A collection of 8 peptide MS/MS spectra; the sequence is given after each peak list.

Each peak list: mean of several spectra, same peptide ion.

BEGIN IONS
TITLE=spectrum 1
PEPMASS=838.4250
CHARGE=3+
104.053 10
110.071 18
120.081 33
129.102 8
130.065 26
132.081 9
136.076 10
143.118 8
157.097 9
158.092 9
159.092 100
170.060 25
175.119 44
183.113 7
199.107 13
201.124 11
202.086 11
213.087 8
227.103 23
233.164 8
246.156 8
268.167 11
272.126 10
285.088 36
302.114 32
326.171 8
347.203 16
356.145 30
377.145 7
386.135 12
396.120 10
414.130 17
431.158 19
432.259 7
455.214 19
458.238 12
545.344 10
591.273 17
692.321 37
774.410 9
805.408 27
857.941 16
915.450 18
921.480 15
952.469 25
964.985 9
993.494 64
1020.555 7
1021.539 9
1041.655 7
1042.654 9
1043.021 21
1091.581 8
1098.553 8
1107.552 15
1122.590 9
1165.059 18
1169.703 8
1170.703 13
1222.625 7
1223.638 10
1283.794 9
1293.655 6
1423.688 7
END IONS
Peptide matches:
* GTWIAHPGLADTAMAVFNDILGSR (90%)
Formula: C112H173N31O33S | Order not fixed by the main ion series: G1-I4, A5-T12, N18-D19, L21-S23
Fragment ions:
104.053 immonium M
110.071 immonium H
120.081 immonium F
158.092 y1-17
159.092 immonium W
175.119 y1
268.167 int(PGL)
377.145 int(FND)
432.259 y4
458.238 b4
545.344 y5
774.410 y7
921.480 y8
1020.555 y9
1091.581 y10
1222.625 y11
1223.638 y11 isotope
1293.655 y12

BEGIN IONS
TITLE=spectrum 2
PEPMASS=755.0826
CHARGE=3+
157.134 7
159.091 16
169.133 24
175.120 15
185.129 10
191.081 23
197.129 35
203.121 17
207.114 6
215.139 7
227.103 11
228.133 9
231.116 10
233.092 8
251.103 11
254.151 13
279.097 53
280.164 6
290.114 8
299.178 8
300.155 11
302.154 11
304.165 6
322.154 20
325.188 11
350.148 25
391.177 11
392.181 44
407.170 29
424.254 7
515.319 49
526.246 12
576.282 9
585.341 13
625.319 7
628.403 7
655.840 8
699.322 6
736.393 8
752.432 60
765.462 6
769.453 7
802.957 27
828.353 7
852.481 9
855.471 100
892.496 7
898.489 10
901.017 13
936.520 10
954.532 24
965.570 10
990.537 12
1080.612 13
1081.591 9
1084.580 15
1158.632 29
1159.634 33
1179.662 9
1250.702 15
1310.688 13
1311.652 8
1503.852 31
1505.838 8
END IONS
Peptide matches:
* YDIAPVTPGVAVDLSHIPTAVK (99%)
Formula: C104H167N25O31 | Order not fixed by the main ion series: Y1-D2, P5-V6, P8-V10, P18-K22
Fragment ions:
228.133 int(GVA)
251.103 a2
254.151 int(PGV)
279.097 b2
300.155 int(DIA)
325.188 int(PGVA)
392.181 b3
424.254 int(PGVAV)
515.319 y5
628.403 y6
752.432 y15(2+)
765.462 y7
802.957 y16(2+)
852.481 y8
892.496 y18-17(2+)
901.017 y18(2+)
936.520 y19(2+)
965.570 y9
1080.612 y10
1084.580 b11
1179.662 y11
1250.702 y12
1503.852 y15

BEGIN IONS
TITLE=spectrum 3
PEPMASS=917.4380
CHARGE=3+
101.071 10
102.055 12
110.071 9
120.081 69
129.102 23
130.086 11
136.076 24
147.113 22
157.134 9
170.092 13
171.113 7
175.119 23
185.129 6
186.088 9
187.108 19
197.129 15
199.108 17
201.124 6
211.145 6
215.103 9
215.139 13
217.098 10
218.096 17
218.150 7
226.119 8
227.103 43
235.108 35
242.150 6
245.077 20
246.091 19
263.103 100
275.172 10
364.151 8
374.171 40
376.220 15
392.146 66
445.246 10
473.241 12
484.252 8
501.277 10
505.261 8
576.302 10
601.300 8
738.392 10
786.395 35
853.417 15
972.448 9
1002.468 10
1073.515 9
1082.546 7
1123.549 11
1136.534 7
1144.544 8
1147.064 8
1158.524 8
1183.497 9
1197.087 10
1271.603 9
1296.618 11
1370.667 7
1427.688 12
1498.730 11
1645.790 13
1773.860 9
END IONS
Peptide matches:
* FDEIPEFVQFAGVLADC[Carbamidomethyl]TLAETGAK plus a sodium ion in place of a proton (+21.982 Da), site not determined (99%)
Fragment ions:
101.071 immonium Q
102.055 immonium E
120.081 immonium F
129.102 y1-18
130.086 y1-17
147.113 y1
157.134 int(LA-28)
185.129 int(LA)
197.129 int(TL-18)
199.108 int(PE-28)
201.124 y2-17
211.145 int(IP)
215.139 int(TL)
218.150 y2
227.103 int(PE)
235.108 a2
245.077 int(DE)
263.103 b2
275.172 y3
364.151 a3
374.171 int(PEF)
376.220 y4
392.146 b3
473.241 int(PEFV)
505.261 y5
576.302 y6
601.300 int(PEFVQ)
1123.549 y21(2+)
1158.524 y11
1271.603 y12
1370.667 y13
1427.688 y14
1498.730 y15
1645.790 y16
1773.860 y17

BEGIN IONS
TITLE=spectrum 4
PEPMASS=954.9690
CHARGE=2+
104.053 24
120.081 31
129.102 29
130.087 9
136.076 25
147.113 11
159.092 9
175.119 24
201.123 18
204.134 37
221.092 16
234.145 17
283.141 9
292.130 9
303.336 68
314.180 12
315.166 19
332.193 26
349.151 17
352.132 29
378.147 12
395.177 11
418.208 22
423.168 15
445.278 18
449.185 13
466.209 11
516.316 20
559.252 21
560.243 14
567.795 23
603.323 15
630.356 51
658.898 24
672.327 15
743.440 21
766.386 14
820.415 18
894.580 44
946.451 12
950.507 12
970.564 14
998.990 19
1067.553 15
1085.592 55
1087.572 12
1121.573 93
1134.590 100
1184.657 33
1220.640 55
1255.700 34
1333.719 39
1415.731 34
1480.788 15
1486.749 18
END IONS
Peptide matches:
* YGMAAC[Carbamidomethyl]AVDNLINALQGK (99%)
Formula: C81H133N23O26S2 | Order not fixed by the main ion series: Y1-G2, N10-L11
Fragment ions:
104.053 immonium M
129.102 y1-18
130.087 y1-17
136.076 immonium Y
147.113 y1
204.134 y2
221.092 b2
314.180 y3-18
315.166 y3-17
332.193 y3
352.132 b3
395.177 a4
423.168 b4
445.278 y4
516.316 y5
630.356 y6
743.440 y7
946.451 precursor-17(2+)
970.564 y9
1085.592 y10
1184.657 y11
1255.700 y12
1415.731 y13
1486.749 y14

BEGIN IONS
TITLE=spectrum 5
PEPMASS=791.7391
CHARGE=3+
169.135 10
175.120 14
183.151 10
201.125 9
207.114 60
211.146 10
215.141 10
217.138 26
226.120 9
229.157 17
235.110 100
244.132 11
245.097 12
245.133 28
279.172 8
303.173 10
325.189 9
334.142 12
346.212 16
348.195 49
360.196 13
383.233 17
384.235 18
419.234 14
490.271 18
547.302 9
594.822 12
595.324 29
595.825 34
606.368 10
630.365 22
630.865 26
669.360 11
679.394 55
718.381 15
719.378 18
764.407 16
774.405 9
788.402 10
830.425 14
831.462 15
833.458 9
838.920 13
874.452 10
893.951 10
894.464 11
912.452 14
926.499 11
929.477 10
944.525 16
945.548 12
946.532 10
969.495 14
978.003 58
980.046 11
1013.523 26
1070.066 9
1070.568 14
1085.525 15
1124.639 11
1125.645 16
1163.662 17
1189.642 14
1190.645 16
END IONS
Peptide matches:
* YAIAPAFTWRPNDKTNFTFL (90%)
Formula: C114H161N27O29 | Order not fixed by the main ion series: Y1-A2, F7-T18, F19-L20
Fragment ions:
207.114 a2
235.110 b2
279.172 y2
348.195 b3
419.234 b4
893.951 y14(2+)
894.464 y14(2+) isotope
929.477 y15(2+)
969.495 y16-17(2+)
978.003 y16(2+)
1013.523 y17(2+)
1070.066 y18(2+)
1070.568 y18(2+) isotope

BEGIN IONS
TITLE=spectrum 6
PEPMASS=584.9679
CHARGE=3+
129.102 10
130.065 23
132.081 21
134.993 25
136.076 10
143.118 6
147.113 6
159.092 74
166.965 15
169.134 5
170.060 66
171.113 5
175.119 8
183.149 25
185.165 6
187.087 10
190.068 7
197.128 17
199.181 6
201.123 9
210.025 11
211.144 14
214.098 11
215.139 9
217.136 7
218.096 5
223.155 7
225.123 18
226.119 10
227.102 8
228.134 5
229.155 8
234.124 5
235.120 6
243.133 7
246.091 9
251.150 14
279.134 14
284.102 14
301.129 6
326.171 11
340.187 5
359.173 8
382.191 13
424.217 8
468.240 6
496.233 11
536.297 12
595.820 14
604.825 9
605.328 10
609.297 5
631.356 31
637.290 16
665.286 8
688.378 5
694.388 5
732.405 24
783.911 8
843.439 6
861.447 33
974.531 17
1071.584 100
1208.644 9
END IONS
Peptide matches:
* WNMLHPLETPRVPY (99%)
Formula: C82H121N21O20S | Order not fixed by the main ion series: M3-L4, P10-V12, P13-Y14
Fragment ions:
136.076 immonium Y
159.092 immonium W
169.134 int(VP-28)
183.149 int(PL-28)
197.128 int(VP)
211.144 int(PL)
215.139 int(LE-28)
218.096 int(NM-28)
223.155 int(LH-28)
225.123 int(LE-18)
235.120 int(HP)
243.133 int(LE)
246.091 int(NM)
251.150 int(LH)
279.134 y2
284.102 b2-17
301.129 b2
340.187 int(PLE)
359.173 int(NML)
382.191 int(MLH)
496.233 int(NMLH)
536.297 y9(2+)
595.820 y10-18(2+)
604.825 y10(2+)
605.328 y10(2+) isotope
631.356 y5
665.286 b5-17
694.388 int(PLETPR)
732.405 y6
783.911 y13(2+)
843.439 y7-18
861.447 y7
974.531 y8
1071.584 y9
1208.644 y10

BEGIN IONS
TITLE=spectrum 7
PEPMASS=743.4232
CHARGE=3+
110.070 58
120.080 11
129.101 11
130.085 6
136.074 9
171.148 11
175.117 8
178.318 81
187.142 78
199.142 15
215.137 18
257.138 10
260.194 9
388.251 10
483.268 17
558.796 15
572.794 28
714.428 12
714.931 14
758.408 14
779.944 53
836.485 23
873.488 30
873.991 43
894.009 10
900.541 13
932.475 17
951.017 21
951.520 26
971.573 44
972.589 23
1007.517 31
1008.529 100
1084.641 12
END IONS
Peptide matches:
* VVFHPLGEQHIASIAQIQLK (90%)
Formula: C103H166N28O27 | Order not fixed by the main ion series: F3-H4, P5-Q9, S13-I17, L19-K20
Fragment ions:
110.070 immonium H
120.080 immonium F
129.101 y1-18
130.085 y1-17
171.148 a2
199.142 b2
260.194 y2
388.251 y3
483.268 b4
572.794 b10(2+)
873.488 y16(2+)
873.991 y16(2+) isotope
900.541 y8
971.573 y9
972.589 y9 isotope
1007.517 b9

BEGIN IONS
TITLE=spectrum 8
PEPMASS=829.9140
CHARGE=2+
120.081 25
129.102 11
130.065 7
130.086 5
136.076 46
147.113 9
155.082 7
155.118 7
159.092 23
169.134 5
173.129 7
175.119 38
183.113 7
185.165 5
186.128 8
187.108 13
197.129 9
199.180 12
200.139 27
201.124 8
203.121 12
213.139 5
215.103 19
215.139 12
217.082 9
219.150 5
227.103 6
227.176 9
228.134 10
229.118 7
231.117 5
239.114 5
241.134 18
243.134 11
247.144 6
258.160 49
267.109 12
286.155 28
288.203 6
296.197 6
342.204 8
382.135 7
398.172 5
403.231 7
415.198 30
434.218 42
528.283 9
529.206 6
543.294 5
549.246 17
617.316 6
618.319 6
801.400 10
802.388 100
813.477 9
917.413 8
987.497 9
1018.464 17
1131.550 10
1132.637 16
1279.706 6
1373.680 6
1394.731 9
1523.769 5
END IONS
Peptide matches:
* WVELLTDPGVN[Deamidated]GMAR (99%)
Formula: C73H115N19O23S | Order not fixed by the main ion series: W1-V2, P8-V10, G12-A14
Fragment ions:
155.082 int(PG)
159.092 immonium W
175.119 y1
187.108 int(VN[Deamidated]-28)
197.129 int(LT-18)
199.180 int(LL-28)
201.124 int(VE-28)
215.103 int(VN[Deamidated])
215.139 int(LT)
217.082 int(TD)
227.176 int(LL)
229.118 int(VE)
243.134 int(EL)
258.160 a2
286.155 b2
342.204 int(VEL)
415.198 b3
434.218 y4
528.283 b4
549.246 y5
802.388 y8
917.413 y9
1018.464 y10
1131.550 y11
1373.680 y13

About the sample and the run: Derived from Escherichia coli. Precursor fragmentation: HCD.